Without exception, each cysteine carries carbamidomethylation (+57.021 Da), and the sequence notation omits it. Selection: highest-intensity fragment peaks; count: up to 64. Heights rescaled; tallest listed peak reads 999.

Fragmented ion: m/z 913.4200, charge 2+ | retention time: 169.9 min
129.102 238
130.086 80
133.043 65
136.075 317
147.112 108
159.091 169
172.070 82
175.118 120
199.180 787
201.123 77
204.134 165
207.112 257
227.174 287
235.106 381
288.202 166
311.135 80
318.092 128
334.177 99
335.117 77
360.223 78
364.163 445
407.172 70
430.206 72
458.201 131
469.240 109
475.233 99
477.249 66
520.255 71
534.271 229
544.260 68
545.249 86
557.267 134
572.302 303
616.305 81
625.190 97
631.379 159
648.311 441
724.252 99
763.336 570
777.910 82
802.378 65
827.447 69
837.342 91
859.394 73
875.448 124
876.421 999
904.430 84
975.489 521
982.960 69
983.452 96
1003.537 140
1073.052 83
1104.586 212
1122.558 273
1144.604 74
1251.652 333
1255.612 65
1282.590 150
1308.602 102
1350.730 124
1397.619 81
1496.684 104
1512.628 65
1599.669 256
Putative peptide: LISDDCFVLDNGLCGK
Probability: 0.99
Elemental formula: C77H124N20O27S2 | Theoretical neutral mass: 1824.8386 Da | Precursor mass error: -7.2 ppm | Matched intensity: 57% | Protein: Macrophage-capping protein (CAPG, P40121) | Protein positions: 277-292 | Protein's organism: Homo sapiens | Residues whose order the peaks leave open: none
Interpreted peaks: 147.11 y1, 204.13 y2, 364.16 y3, 477.25 y4, 534.27 y5, 648.31 y6, 763.34 y7, 876.42 y8, 975.49 y9, 1122.56 y10, 1282.59 y11, 1397.62 y12, 1512.63 y13, 1599.67 y14, 227.17 b2, 544.26 b5, 129.10 y1-H2O, 130.09 y1-NH3, 859.39 y8-NH3, 430.21 y8-NH3^2+, 199.18 a2, 172.07 internal-NG, 201.12 internal-IS, 318.09 internal-SDD, 407.17 internal-CFV, 520.26 internal-CFVL, 133.04 Imm-C(cam)

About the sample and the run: The sample material stems from Homo sapiens. Sample conditions: material: glioblastoma cell line cells. Fragmentation mode: HCD.